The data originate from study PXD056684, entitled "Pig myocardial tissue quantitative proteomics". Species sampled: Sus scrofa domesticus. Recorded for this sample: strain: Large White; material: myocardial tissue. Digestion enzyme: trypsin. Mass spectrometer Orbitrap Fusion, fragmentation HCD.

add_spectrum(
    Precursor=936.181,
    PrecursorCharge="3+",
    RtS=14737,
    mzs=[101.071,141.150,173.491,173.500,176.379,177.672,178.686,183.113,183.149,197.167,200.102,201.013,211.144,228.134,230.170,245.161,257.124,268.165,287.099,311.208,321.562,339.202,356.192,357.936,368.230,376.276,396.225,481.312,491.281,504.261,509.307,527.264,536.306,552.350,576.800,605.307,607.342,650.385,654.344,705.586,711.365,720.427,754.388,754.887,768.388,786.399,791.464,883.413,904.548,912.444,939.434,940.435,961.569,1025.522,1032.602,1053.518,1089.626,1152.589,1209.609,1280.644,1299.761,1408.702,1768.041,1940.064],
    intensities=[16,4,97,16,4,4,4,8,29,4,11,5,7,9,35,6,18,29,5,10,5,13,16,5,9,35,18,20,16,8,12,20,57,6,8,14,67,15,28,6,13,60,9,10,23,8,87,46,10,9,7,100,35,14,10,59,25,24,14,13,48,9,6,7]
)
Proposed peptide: [+229.1629]-NFYGGN[+0.9840]GIVGAQVPLGAGIALAC[+57.0215]K[+229.1629]
How sure: 0.99
Other possibilities: none close
PTMs: a TMT 6/10/11-plex tag on the N-terminus, deamidation on N6, carbamidomethylation on C23 and a TMT 6/10/11-plex tag on K24; Chemical formula: C121[13C]8H206N30[15N]2O35S; Calculated mass: 2805.5253 Da; Intensity explained: 77%; Bond coverage: 21 of 23; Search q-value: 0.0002
Ions assigned: 101.071 [imm(Q)], 183.149 [int(PL-CO)], 200.102 [int(AQ)], 211.144 [int(PL)], 228.134 [int(QV)], 230.170 [whole tag], 257.124 [int(GAQ)], 268.165 [int(PLG)], 287.099 [int(GGN[+0.9840]G)], 339.202 [int(PLGA)], 356.192 [int(VGAQ)], 376.276 [y1], 396.225 [int(AQVP)], 491.281 [b2], 509.307 [int(PLGAGI)], 536.306 [y2], 607.342 [y3], 650.385 [y11^2], 654.344 [b3], 711.365 [b4], 720.427 [y4], 768.388 [b5], 791.464 [y5], 883.413 [b6], 904.548 [y6], 912.444 [a7], 940.435 [b7], 961.569 [y7], 1025.522 [a8], 1032.602 [y8], 1053.518 [b8], 1089.626 [y9], 1152.589 [b9], 1209.609 [b10], 1280.644 [b11], 1299.761 [y11], 1408.702 [b12]